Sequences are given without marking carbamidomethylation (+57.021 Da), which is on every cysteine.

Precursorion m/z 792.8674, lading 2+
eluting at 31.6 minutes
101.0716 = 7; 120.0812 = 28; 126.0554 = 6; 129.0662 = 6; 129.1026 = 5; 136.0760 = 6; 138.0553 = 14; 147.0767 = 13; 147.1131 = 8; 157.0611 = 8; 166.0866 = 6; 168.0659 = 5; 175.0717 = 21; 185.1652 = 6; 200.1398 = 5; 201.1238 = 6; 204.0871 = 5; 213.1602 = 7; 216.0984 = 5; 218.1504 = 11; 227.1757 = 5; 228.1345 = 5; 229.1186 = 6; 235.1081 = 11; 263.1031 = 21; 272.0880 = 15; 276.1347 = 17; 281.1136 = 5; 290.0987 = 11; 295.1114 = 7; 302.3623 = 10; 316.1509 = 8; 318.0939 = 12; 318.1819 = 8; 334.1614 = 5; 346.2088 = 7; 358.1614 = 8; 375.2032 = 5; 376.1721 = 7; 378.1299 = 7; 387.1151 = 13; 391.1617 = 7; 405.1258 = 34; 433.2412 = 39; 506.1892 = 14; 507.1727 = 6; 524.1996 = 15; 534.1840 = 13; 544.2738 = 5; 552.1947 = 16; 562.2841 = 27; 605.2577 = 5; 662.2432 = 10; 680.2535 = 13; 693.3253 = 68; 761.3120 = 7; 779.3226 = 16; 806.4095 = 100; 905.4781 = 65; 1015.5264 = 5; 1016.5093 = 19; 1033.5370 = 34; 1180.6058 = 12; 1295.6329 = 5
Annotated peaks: 806.4095 = y7, 693.3253 = y6, 905.4781 = y8, 433.2412 = y4, 405.1258 = b4, 1033.5370 = y9, 120.0812 = immonium F, 562.2841 = y5, 263.1031 = internal DF, 175.0717 = b2, 1016.5093 = y9-NH3, 276.1347 = internal FQ, 552.1947 = b5, 779.3226 = b7, 272.0880 = b3-H2O, 524.1996 = a5, 506.1892 = internal DDFQ, 680.2535 = b6, 387.1151 = b4-H2O, 147.0767 = a2, 534.1840 = b5-H2O, 1180.6058 = y10, 318.0939 = internal SDD, 218.1504 = y2, 235.1081 = internal DF-CO, 290.0987 = b3, 662.2432 = b6-H2O, 157.0611 = b2-H2O, 147.1131 = y1, 346.2088 = y3, 391.1617 = internal DFQ, 378.1299 = internal DDF, 761.3120 = b7-H2O, 213.1602 = internal VI, 101.0716 = immonium Q, 201.1238 = y2-NH3, 185.1652 = internal VI-CO, 1015.5264 = y9-H2O, 200.1398 = y2-H2O, 216.0984 = internal SQ, 1295.6329 = y11, 544.2738 = y5-H2O, 228.1345 = internal QV, 129.1026 = y1-H2O, 375.2032 = internal FQV
Sequence: SSDDFQVIMESQAK, very high, 99%
Modifications: none | Share of listed intensity explained: 86% | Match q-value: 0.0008 | Source protein: Small ribosomal subunit protein uS14 (rpsN, Q5ZYN0) | Protein positions: 33-46

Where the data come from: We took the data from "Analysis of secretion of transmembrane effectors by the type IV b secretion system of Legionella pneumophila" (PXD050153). Species: Legionella pneumophila. The protease used was trypsin. Acquisition details: instrument Q Exactive, fragmentation HCD.